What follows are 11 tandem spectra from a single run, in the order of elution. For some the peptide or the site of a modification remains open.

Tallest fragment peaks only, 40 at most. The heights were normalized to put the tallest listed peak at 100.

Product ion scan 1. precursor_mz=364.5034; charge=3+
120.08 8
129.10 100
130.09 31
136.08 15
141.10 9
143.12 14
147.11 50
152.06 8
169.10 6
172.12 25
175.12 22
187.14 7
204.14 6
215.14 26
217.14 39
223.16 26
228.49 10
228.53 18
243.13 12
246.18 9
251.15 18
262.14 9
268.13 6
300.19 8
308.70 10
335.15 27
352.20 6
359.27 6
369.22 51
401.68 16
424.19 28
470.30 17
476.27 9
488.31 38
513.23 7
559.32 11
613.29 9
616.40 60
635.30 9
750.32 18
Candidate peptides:
1) MLPDK(cam)DC(cam)R	low, 55%
2) MLPDKD(cam)C(cam)R	very low, 20%
Identified fragments for the leading candidate:
a2 217.14
y6^2 424.19
y2 335.15
y1 175.12
y5 750.32
y4 635.30

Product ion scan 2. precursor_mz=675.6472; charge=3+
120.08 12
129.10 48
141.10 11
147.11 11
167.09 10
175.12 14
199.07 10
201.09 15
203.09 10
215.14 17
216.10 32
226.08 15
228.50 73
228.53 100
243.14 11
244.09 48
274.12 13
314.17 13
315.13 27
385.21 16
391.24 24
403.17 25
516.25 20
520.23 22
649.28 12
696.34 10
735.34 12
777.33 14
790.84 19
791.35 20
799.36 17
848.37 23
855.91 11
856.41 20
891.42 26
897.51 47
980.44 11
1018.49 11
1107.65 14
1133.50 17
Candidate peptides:
1) NEAIQAAH(cam)DAVAQEGQC(cam)R	moderate, 70%
Identified fragments:
b2 244.09
a2 216.10
b3 315.13
y16^2 891.42
y7 848.37
y4 520.23
y14-NH3^2 isotope 791.35
y15^2 isotope 856.41
y14-NH3^2 790.84
y14^2 799.36
y10 1133.50
b2-H2O 226.08
y1 175.12
y6 777.33
EAI internal 314.17
y13^2 735.34
y5 649.28
y9 1018.49
y15^2 855.91

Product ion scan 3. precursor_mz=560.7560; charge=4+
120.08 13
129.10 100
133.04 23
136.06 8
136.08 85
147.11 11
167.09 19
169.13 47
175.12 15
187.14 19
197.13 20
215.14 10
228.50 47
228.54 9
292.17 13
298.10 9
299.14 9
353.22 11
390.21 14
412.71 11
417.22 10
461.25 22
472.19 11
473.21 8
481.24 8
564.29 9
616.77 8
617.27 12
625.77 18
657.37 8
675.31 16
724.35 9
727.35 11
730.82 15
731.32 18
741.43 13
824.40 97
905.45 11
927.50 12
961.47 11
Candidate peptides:
1) YKPVC(cam)N(deam)QVEC(cam)HPYFNQR	moderate, 65%
2) YKPVC(cam)NQ(deam)VEC(cam)HPYFNQR	very low, 20%
3) YKPVC(cam)NQVEC(cam)HPYFNQR at M+1	very low, 10%
Identified fragments for the leading candidate:
y6 824.40
Y immonium 136.08
PV-CO internal 169.13
C(cam) immonium 133.04
PV internal 197.13
y9^2 625.77
y10^2 675.31
y11-NH3^2 730.82
y1 175.12
F immonium 120.08
b2 292.17
y9-NH3^2 617.27
y6^2 412.71
y5 727.35
y7 961.47
PVC(cam)N(deam) internal 472.19
y3 417.22
C(cam)H internal 298.10
y4 564.29
y9-H2O^2 616.77
y7^2 481.24

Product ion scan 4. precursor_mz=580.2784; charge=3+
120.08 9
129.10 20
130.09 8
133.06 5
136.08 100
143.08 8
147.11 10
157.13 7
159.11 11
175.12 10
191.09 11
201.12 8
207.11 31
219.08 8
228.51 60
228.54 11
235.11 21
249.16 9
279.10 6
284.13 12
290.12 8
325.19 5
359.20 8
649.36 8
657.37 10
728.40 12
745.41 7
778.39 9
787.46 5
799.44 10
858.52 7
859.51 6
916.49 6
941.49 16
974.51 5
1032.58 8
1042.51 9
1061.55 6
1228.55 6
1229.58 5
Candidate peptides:
1) YALYDATYETK(cam)ESK	very low, 25%
2) YALYDATYETKE(cam)SK	very low, 10%
Identified fragments for the leading candidate:
Y immonium 136.08
a2 207.11
b2 235.11
y1-H2O 129.10
y1 147.11
y6 778.39
y8 1042.51
y1-NH3 130.09
y5 649.36
y10 1228.55
y5^2 325.19

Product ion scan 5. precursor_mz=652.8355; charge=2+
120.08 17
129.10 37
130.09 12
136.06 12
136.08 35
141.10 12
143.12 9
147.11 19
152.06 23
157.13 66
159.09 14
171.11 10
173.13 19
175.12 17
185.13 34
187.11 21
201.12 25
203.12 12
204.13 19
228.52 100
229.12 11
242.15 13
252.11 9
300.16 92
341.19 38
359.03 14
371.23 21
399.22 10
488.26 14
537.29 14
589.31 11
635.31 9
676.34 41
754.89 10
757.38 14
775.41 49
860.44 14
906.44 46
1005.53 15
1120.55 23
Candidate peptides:
1) ALDVMVSTFH(cam)K	moderate, 75%
Identified fragments:
b3 300.16
a2 157.13
y6 775.41
y7 906.44
y5 676.34
y2 341.19
y1-H2O 129.10
b2 185.13
LD-CO internal 201.12
y9 1120.55
VS internal 187.11
a4 371.23
y1 147.11
F immonium 120.08
y8 1005.53
y3 488.26
y1-NH3 130.09
y4 589.31
LD internal 229.12
b4 399.22

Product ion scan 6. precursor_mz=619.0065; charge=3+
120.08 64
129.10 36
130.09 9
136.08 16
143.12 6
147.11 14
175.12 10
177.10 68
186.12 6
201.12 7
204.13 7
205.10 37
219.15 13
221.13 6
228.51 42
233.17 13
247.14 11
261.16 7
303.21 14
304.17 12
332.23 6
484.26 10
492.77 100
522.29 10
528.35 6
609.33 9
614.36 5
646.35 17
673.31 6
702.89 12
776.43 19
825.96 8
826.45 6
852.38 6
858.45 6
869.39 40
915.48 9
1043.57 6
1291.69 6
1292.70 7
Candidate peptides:
1) GFVFITFKEEEPVK(cam)K	moderate, 75%
Identified fragments:
a2 177.10
F immonium 120.08
b2 205.10
y1-H2O 129.10
y12^2 776.43
y10^2 646.35
y1 147.11
FI-CO internal 233.17
FV-CO internal 219.15
y11^2 702.89
b3 304.17
FV internal 247.14
y8^2 522.29
y7 915.48
y1-NH3 130.09
y13^2 825.96
FI internal 261.16
y10 isotope 1292.70
y4 528.35
y8 1043.57
y2 332.23
y10 1291.69

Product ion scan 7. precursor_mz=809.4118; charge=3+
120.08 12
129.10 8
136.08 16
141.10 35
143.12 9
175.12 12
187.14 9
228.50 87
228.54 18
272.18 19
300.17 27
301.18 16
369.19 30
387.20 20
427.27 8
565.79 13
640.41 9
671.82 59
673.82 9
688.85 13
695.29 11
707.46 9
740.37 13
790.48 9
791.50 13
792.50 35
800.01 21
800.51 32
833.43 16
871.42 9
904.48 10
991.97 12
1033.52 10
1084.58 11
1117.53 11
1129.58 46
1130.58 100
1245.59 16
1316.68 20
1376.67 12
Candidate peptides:
1) K(cam)QIWTLEQPPDEAGSAAVC(cam)LR	very low, 15%
2) KQIWTLE(cam)QPPDEAGSAAVC(cam)LR	very low, 10%
Identified fragments for the leading candidate:
y13^2 671.82
y8 833.43
y12 1245.59
b11-NH3^2 688.85
y18-NH3^2 991.97
y1 175.12
b8 1084.58
b3 427.27

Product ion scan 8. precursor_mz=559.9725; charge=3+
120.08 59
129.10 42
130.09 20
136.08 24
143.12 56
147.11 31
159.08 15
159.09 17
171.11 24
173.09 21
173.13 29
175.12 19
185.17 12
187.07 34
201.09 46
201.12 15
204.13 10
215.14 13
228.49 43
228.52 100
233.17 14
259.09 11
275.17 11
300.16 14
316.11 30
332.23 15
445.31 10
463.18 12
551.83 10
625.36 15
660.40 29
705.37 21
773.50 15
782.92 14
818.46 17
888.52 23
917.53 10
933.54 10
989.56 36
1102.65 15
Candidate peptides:
1) IGEEFLTDLSQLK(cam)K	moderate, 75%
Identified fragments:
F immonium 120.08
a2 143.12
y1-H2O 129.10
y8 989.56
GE internal 187.07
y1 147.11
GEE internal 316.11
LS-CO internal 173.13
y5 660.40
b2 171.11
y7 888.52
y1-NH3 130.09
y9 1102.65
y10^2 625.36
LS internal 201.12
y2 332.23
y6 773.50
GE-CO internal 159.08
y13^2 782.92
b3 300.16
LT internal 215.14
GEEF internal 463.18
y3 445.31
y9^2 551.83

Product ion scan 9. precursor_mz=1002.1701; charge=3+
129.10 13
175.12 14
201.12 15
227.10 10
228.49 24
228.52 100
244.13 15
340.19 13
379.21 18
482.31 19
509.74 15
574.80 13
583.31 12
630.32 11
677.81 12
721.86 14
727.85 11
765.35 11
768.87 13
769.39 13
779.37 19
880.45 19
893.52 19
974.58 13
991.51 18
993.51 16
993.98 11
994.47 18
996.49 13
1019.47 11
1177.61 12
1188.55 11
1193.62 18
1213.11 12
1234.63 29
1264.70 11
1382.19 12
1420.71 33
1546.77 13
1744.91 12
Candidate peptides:
1) IQHSITAQDHQPTPDSC(cam)IISMVVGQLK at M+1	low, 60%
Identified fragments:
b26-NH3^2 1420.71
b3 379.21
y14 1546.77
b14-NH3^2 769.39
y1-H2O 129.10
y9 974.58
y16 1744.91
y22^2 1213.11
b11^2 630.32

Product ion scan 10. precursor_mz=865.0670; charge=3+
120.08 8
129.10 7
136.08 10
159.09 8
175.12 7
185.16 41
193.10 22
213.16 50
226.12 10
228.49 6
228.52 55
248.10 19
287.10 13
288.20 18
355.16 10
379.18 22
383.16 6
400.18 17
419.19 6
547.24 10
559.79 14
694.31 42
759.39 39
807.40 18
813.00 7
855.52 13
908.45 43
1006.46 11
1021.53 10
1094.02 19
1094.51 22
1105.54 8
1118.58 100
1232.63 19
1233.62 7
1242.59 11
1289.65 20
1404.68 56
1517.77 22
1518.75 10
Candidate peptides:
1) (cam)-YWPQEAGEYAVHVLC(cam)NSEDIR	very low, 35%
Identified fragments:
a2 379.18
a1 193.10
y19^2 1094.02
y2 288.20
y8 1006.46
y10 1242.59
Y immonium 136.08
y9 1105.54
W immonium 159.09
y1 175.12

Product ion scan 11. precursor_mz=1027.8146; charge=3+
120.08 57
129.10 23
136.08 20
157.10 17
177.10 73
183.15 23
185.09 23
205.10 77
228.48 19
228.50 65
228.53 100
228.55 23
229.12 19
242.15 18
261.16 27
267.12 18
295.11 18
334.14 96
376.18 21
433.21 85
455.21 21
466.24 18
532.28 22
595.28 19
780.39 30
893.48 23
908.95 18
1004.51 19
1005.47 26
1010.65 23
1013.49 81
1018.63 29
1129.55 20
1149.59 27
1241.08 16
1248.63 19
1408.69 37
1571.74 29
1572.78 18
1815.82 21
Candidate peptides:
1) GFEVVYMTEPIDEYC(cam)VQQLK(cam)EFDGK	low, 60%
Identified fragments:
b3 334.14
b4 433.21
y16^2 1013.49
b2 205.10
a2 177.10
F immonium 120.08
y11 1408.69
y6 780.39
y12 1571.74
y9 1149.59
y7 893.48
y1-H2O 129.10
b5 532.28
EPID internal 455.21
y14 1815.82
Y immonium 136.08
EV internal 229.12
y5 595.28
y8-NH3 1004.51
y4 466.24
YM-CO internal 267.12
YM internal 295.11
QL internal 242.15

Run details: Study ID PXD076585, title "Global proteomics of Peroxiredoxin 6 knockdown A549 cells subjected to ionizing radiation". The sample was sourced from Homo sapiens. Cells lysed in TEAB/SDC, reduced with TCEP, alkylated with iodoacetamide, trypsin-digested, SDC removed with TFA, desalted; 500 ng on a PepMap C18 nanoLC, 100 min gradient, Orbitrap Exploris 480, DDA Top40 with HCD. Proteins were digested with trypsin. The fragmentation method was HCD, and the measurements were made on Orbitrap Exploris 480.